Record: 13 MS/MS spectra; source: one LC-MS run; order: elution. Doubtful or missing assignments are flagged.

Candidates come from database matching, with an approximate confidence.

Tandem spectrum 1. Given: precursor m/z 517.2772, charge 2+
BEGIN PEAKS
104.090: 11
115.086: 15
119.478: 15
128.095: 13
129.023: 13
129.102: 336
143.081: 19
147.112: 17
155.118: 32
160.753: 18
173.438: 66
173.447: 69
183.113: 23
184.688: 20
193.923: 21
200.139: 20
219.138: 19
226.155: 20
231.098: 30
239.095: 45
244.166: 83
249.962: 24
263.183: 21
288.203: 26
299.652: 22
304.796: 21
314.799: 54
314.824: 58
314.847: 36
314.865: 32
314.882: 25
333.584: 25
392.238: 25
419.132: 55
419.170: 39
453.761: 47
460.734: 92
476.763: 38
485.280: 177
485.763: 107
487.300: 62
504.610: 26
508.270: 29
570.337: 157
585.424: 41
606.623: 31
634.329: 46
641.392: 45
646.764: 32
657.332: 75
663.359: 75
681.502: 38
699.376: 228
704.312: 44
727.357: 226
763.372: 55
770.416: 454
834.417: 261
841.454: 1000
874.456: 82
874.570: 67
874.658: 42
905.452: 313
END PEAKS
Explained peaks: y(2) at 288.203, y(4) at 487.300, y(5) at 634.329, y(6) at 763.372, y(7) at 834.417, y(8) at 905.452, b(2) at 200.139, y(5)-CH4SO at 570.337, y(6)-CH4SO at 699.376, y(7)-CH4SO at 770.416, y(8)-CH4SO at 841.454, b(2)-NH3 at 183.113, parent-CH4SO(2+) at 485.280, parent-H2O(2+) at 508.270
First choice: KAAEM[Oxidation]AQRL
Estimated confidence: confident, 99%
Mods: oxidation on M5 | Organism: Homo sapiens

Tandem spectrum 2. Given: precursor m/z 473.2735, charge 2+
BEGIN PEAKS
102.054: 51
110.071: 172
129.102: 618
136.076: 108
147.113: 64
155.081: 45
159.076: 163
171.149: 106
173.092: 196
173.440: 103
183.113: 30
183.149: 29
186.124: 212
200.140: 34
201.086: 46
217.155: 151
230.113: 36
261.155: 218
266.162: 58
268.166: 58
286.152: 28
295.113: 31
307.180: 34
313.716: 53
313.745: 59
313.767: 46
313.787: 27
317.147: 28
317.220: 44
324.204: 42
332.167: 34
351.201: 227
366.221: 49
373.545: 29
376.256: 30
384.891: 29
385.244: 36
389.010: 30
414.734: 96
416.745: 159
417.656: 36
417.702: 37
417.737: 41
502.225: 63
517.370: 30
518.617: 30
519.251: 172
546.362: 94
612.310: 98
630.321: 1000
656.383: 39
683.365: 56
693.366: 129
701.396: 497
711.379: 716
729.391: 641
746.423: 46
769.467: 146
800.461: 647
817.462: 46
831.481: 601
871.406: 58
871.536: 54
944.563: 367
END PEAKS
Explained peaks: -
First choice: unassigned

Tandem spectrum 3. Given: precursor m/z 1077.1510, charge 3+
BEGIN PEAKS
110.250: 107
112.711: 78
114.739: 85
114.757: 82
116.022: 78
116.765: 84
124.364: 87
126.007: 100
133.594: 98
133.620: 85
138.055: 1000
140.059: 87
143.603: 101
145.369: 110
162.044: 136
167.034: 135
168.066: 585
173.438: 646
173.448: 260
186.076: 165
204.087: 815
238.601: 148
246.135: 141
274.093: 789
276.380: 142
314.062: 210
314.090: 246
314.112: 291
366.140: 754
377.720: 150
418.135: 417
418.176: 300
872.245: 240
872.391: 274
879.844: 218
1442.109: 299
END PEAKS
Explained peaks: -
First choice: no peptide assigned

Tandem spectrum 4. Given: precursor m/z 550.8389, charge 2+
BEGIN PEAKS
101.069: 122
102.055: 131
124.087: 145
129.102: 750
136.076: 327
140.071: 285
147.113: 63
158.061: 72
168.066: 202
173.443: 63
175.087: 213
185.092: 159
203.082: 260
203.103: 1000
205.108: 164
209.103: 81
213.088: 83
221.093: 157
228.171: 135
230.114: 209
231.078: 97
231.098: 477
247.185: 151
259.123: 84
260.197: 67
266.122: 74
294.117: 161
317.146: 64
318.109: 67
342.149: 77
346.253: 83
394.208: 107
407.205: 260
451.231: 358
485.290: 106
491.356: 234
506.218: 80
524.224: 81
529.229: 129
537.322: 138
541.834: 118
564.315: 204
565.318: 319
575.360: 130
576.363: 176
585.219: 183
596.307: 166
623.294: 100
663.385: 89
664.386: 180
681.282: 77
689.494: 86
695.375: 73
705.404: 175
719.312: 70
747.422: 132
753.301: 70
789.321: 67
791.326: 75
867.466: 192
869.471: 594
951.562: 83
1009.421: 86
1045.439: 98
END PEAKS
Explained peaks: -
First choice: unassigned

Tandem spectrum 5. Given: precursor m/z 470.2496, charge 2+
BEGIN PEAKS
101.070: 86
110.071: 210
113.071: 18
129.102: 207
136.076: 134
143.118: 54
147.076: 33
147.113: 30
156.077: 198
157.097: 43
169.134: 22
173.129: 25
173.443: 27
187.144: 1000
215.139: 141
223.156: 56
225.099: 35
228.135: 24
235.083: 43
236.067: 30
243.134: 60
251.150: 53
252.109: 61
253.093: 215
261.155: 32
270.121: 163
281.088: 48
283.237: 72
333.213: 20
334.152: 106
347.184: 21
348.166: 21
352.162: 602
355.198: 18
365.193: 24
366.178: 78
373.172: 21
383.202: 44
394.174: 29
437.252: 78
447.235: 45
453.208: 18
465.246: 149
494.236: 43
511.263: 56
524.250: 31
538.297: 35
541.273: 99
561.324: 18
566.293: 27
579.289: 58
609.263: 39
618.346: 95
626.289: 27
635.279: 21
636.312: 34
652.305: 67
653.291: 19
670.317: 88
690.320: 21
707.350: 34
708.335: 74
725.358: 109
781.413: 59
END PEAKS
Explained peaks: y(1) at 156.077, y(2) at 270.121, y(3) at 383.202, y(5) at 541.273, y(6) at 670.317, b(2) at 157.097, y(2)-H2O at 252.109, y(2)-NH3 at 253.093, y(3)-H2O at 365.193, y(3)-NH3 at 366.178, y(4)-NH3 at 453.208, y(5)-NH3 at 524.250, y(6)-H2O at 652.305, y(6)-NH3 at 653.291, a(2) at 129.102, H immonium at 110.071
First choice: GVIEASINH
Estimated confidence: confident, 98%
Mods: none | Organism: Homo sapiens
Likely also present: GTYGLDSVK (2+, m/z 470.24): y(1) at 147.113, y(3) at 333.213, y(5) at 561.324, y(6) at 618.346, y(7) at 781.413

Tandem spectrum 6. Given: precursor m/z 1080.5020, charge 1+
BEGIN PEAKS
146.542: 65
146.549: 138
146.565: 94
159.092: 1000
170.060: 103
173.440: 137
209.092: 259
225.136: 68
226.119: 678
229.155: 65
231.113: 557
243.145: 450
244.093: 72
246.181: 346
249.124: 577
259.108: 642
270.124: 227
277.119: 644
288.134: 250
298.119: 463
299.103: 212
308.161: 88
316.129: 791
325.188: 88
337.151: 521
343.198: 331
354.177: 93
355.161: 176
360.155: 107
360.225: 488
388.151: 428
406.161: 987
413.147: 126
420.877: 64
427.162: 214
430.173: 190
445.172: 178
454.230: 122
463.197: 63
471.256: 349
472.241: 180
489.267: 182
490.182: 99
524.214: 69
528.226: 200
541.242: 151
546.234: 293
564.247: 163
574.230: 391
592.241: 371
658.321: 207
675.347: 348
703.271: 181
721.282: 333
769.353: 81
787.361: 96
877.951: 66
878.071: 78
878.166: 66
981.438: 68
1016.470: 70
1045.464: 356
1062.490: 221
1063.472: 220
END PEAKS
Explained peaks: y(2) at 246.181, y(3) at 360.225, y(4) at 489.267, y(5) at 675.347, b(2) at 277.119, b(3) at 406.161, b(4) at 592.241, b(5) at 721.282, y(4)-H2O at 471.256, y(4)-NH3 at 472.241, y(5)-NH3 at 658.321, y(6)-NH3 at 787.361, b(4)-H2O at 574.230, b(5)-H2O at 703.271, a(2) at 249.124, a(4) at 564.247, parent-H2O at 1062.490, parent-NH3 at 1063.472, int NK at 243.145, int EN at 244.093, int EW-CO at 288.134, int EW-H2O at 298.119, int EW at 316.129, int EWE-H2O at 427.162, int WEN at 430.173, int EWE at 445.172, int FEW at 463.197, W immonium at 159.092
First choice: EFEWENKV
Estimated confidence: fairly confident, 95%
Mods: none | Organism: Homo sapiens

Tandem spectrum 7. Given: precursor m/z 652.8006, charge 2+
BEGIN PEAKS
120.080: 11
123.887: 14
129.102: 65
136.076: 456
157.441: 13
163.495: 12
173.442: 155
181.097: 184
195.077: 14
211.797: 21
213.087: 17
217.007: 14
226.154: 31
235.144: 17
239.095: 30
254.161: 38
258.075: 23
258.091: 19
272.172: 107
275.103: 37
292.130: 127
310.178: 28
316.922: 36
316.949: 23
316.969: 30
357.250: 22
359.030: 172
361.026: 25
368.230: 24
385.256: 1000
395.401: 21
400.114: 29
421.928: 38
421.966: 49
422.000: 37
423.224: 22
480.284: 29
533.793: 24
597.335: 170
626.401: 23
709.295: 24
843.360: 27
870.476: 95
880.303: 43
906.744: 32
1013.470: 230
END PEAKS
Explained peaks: y(3) at 385.256, y(5) at 597.335, y(8) at 1013.470, b(2) at 292.130, y(3)-NH3 at 368.230, b(2)-NH3 at 275.103, int DP at 213.087, int PR at 254.161, Y immonium at 136.076
First choice: YQWDDPDPRL
Estimated confidence: leaning, 70%

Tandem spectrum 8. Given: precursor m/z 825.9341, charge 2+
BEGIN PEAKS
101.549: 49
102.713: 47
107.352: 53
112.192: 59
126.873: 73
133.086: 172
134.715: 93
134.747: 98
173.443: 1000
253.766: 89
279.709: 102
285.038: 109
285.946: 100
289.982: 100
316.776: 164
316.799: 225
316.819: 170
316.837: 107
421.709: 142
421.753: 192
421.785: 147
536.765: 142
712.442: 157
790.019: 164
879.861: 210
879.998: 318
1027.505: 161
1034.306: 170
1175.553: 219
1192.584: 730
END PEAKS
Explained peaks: -
First choice: none found

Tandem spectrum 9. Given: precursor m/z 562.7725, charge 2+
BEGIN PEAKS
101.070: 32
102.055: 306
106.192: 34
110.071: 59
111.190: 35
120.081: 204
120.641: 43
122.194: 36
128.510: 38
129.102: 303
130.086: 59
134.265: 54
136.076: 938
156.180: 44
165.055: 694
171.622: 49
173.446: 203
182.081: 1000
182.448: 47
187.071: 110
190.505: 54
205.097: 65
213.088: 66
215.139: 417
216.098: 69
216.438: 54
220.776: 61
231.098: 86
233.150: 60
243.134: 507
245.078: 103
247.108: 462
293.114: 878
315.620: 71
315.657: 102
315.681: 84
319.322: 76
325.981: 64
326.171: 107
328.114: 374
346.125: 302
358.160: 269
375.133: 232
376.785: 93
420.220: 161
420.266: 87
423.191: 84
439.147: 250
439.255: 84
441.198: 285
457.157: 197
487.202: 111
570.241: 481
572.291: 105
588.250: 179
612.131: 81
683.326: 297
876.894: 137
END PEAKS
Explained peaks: y(1) at 182.081, b(2) at 243.134, b(3) at 358.160, b(4) at 487.202, b(5) at 588.250, y(2)-H2O at 293.114, b(5)-H2O at 570.241, b(6)-H2O at 683.326, a(2) at 215.139, int ET-H2O at 213.088, int ET at 231.098, int ED at 245.078, int DET-H2O at 328.114, int DET at 346.125, E immonium at 102.055, Y immonium at 136.076
First choice: LEDETILEY
Estimated confidence: fairly confident, 90%
Mods: none | Organism: Homo sapiens

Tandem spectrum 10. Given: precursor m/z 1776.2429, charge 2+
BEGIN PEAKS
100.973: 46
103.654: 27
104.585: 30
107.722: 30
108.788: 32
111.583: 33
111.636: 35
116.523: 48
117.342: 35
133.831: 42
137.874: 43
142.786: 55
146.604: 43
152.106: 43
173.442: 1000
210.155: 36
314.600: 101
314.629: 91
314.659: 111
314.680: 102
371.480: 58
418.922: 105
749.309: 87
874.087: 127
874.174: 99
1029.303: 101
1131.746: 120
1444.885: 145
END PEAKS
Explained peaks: -
First choice: unidentified

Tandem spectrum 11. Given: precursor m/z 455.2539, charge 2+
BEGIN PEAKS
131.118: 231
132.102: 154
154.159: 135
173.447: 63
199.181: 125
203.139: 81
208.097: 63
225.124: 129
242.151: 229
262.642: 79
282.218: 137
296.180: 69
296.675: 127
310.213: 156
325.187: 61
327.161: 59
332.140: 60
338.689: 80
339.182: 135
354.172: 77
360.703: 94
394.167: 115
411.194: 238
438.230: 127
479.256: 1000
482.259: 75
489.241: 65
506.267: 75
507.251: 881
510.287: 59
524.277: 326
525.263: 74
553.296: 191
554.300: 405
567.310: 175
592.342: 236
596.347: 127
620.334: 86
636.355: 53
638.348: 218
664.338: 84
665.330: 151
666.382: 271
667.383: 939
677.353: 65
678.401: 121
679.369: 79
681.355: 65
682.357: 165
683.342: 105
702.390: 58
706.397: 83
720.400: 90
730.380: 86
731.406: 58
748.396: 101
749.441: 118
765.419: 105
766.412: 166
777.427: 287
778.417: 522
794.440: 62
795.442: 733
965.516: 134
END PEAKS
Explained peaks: -
First choice: unidentified

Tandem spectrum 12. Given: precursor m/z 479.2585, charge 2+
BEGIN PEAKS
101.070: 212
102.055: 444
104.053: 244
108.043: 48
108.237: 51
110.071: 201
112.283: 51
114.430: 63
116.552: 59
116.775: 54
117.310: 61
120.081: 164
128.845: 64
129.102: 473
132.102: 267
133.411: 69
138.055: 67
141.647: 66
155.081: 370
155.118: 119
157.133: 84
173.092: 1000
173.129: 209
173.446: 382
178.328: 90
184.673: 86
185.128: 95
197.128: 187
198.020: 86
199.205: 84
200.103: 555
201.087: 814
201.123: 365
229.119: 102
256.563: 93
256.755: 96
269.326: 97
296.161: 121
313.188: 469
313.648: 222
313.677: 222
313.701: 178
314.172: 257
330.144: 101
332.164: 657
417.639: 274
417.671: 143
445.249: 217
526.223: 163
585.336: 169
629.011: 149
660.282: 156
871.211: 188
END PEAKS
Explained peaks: -
First choice: no confident match

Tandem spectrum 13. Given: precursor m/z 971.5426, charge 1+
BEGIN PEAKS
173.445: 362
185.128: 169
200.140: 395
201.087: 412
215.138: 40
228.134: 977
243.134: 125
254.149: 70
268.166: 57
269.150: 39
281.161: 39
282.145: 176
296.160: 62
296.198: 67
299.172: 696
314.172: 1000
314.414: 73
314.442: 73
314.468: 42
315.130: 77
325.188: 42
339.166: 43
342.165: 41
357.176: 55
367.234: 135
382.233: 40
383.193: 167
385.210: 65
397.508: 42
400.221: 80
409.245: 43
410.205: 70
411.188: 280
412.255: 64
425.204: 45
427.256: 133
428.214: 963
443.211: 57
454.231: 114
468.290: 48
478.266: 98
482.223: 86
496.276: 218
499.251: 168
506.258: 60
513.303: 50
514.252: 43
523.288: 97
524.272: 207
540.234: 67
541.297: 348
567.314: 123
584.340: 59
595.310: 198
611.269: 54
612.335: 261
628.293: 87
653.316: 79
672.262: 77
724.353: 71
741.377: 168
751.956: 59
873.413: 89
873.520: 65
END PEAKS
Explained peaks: b(2) at 228.134, b(3) at 299.172, b(4) at 428.214, b(5) at 541.297, b(6) at 612.335, b(7) at 741.377, b(4)-H2O at 410.205, b(4)-NH3 at 411.188, b(5)-H2O at 523.288, b(5)-NH3 at 524.272, b(6)-NH3 at 595.310, b(7)-NH3 at 724.353, a(2) at 200.140, a(4) at 400.221, a(5) at 513.303, a(6) at 584.340, int LA at 185.128, int AE at 201.087, int EL-CO at 215.138, int EL at 243.134, int LAE-H2O at 296.160, int LAE at 314.172, int AELA at 385.210, int LAEL at 427.256, int ELAE at 443.211
First choice: NLAELAELV
Estimated confidence: fairly confident, 95%
Mods: none | Organism: Homo sapiens

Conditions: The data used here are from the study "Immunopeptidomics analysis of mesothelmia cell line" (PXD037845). Taxon: Homo sapiens. Enzyme field: none; sample not digested. For these measurements the instrument was Orbitrap Fusion.